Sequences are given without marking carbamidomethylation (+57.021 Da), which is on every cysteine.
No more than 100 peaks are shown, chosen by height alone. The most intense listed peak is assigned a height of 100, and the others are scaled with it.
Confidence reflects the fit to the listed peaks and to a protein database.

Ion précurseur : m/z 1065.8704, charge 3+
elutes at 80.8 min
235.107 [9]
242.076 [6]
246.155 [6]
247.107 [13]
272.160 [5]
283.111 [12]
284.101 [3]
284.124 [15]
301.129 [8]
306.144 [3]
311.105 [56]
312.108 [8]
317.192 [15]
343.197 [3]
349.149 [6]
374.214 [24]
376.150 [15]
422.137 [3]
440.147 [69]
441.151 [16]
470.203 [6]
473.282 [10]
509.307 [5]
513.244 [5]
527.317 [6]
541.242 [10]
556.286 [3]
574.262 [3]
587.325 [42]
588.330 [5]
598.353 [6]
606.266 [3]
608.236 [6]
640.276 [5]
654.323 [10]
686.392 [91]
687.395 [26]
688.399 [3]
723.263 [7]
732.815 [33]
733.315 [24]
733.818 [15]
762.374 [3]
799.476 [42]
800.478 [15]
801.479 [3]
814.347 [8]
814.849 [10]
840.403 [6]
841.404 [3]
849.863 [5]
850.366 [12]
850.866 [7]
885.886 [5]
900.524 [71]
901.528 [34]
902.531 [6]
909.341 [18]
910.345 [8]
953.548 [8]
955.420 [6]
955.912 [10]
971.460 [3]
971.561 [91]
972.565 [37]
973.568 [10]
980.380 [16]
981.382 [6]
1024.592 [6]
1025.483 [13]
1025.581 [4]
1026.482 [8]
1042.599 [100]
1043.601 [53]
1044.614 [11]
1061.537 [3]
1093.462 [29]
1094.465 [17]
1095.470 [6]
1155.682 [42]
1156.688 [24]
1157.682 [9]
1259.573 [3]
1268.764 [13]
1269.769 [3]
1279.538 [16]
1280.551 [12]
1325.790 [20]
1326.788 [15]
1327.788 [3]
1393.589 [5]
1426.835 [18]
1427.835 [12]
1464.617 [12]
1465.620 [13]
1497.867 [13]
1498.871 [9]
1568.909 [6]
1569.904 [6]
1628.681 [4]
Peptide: M[Oxidation]YEPADWALWNAYAATGLLAATIVNVGAAR (very high)
Theoretical neutral mass: 3194.5859 Da
Mass error: +1.1 ppm
Bonds covered: 26 of 29
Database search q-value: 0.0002
Organism: Methanothermobacter thermautotrophicus
Precursor neutral mass: 3194.589 Da
Ions assigned: 246.16 y2 | 317.19 y3 | 374.21 y4 | 473.28 y5 | 587.33 y6 | 686.39 y7 | 799.48 y8 | 900.52 y9 | 971.56 y10 | 1042.60 y11 | 1155.68 y12 | 1268.76 y13 | 1325.79 y14 | 1426.84 y15 | 1497.87 y16 | 1568.91 y17 | 311.11 b2 | 440.15 b3 | 608.24 b5 | 723.26 b6 | 909.34 b7 | 980.38 b8 | 1093.46 b9 | 1279.54 b10 | 1393.59 b11 | 1464.62 b12 | 953.55 y10-H2O | 1024.59 y11-H2O | 247.11 b2-CH4SO | 376.15 b3-CH4SO | 422.14 b3-H2O | 283.11 a2 | 235.11 int AY | 272.16 int TGL | 284.12 int PAD | 301.13 int WN | 306.14 int AYA | 343.20 int ATGL | 349.15 int NAY | 470.20 int PADW | 541.24 int PADWA | 654.32 int PADWAL | 312.11 b2 13C | 441.15 b3 13C | 588.33 y6 13C | 687.40 y7 13C | 688.40 y7 13C2 | 800.48 y8 13C | 801.48 y8 13C2 | 901.53 y9 13C | 902.53 y9 13C2 | 910.35 b7 13C | 972.57 y10 13C | 973.57 y10 13C2 | 981.38 b8 13C | 1043.60 y11 13C | 1044.61 y11 13C2 | 1094.47 b9 13C | 1095.47 b9 13C2 | 1156.69 y12 13C | 1157.68 y12 13C2 | 1269.77 y13 13C | 1280.55 b10 13C | 1326.79 y14 13C | 1327.79 y14 13C2 | 1427.84 y15 13C | 1465.62 b12 13C | 1498.87 y16 13C | 1569.90 y17 13C

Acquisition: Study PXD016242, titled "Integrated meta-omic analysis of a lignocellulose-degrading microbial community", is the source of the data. The sample: organism: SEM1b microbial consortium (Ruminiclostridium thermocellum, Coprothermobacter proteolyticus, Methanothermobacter thermautotrophicus and others); material: cells from culture; medium: spruce cellulose medium; time: 18 h. Protein digestion was performed with trypsin. Spectra were acquired by HCD fragmentation; the instrument was Q Exactive.